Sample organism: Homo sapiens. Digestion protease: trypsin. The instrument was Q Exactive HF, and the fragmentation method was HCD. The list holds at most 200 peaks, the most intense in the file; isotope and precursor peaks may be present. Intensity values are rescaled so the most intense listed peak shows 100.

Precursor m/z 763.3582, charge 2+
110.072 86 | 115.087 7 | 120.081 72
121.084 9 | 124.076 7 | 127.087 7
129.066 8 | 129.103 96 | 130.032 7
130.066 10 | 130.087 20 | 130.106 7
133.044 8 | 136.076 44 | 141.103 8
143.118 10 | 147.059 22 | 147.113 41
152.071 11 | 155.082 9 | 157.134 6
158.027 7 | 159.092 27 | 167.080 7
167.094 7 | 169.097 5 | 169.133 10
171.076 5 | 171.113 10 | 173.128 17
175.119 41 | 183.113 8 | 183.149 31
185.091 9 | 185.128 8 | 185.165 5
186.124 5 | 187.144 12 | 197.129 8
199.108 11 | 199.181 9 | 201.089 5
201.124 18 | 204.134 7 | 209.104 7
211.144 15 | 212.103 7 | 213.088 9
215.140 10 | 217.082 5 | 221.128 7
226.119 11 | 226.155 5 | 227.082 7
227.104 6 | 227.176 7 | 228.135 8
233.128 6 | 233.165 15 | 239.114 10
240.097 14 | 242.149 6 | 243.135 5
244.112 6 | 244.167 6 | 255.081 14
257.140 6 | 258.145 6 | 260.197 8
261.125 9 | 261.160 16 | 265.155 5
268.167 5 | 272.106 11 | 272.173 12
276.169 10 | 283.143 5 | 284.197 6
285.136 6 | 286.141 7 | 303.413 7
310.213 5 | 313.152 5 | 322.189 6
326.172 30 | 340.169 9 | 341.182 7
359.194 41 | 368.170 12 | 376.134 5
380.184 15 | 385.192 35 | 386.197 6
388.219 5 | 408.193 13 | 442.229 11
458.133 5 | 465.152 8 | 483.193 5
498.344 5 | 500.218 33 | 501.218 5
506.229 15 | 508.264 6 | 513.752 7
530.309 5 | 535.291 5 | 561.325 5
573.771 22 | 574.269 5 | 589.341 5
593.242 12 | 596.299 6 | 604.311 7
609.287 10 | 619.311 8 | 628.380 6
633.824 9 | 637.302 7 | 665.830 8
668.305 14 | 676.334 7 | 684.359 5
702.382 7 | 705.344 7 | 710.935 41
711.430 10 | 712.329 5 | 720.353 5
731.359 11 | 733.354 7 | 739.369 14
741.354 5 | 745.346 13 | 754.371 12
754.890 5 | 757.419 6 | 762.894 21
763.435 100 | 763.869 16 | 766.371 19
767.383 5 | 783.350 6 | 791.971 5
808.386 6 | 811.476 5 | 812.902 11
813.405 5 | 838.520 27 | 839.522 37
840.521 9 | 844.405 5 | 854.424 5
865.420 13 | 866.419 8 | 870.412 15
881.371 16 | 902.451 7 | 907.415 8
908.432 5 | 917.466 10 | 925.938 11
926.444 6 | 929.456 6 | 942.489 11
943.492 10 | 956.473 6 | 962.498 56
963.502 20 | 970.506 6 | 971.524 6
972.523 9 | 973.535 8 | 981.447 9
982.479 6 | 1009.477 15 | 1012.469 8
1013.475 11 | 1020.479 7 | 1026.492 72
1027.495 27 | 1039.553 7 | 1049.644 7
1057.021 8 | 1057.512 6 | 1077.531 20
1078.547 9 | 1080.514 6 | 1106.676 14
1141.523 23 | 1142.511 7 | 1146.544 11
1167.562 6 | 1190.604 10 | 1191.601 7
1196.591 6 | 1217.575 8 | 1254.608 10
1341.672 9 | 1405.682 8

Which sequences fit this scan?
C[Propionamide]PLDPYFIM[Oxidation]PDK
Confidence: firm

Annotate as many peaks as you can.
- 147.113: y1
- 359.194: y3
- 506.229: y4
- 619.311: y5
- 1026.492: y8
- 513.752: y8^2
- 1141.523: y9
- 1254.608: y10
- 676.334: y11^2
- 272.106: b2
- 385.192: b3
- 500.218: b4
- 1020.479: b8
- 129.103: y1-H2O
- 130.087: y1-NH3
- 341.182: y3-H2O
- 442.229: y4-CH4SO
- 702.382: y6-CH4SO
- 962.498: y8-CH4SO
- 1009.477: y8-NH3
- 1077.531: y9-CH4SO
- 1190.604: y10-CH4SO
- 147.059: a1
- 244.112: a2
- 731.359: p-CH4SO^2
- 326.172: int. PLD
- 408.193: int. PYF
- 733.354: int. PLDPYF
- 120.081: imm. F
- 136.076: imm. Y
- 121.084: imm. F M+1
- 386.197: b3 M+1
- 501.218: b4 M+1
- 963.502: y8-CH4SO M+1
- 1027.495: y8 M+1
- 1191.601: y10-CH4SO M+1

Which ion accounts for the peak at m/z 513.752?
m/z 513.752 = y8^2; the last 8 residues (PYFIMPDK), charge 2+.